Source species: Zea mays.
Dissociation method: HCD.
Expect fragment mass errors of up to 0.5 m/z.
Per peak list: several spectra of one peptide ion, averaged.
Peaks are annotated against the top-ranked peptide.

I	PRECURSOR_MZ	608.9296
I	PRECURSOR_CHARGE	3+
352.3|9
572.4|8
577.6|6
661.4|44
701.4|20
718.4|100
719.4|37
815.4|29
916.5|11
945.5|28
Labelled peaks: y6 at 661.4, y7 +G at 718.4, b8 at 815.4, y7-NH3 at 701.4, a9 at 916.5, y7 isotope at 719.4
Peptide: DGANDRADEYGGSVENR - 0.60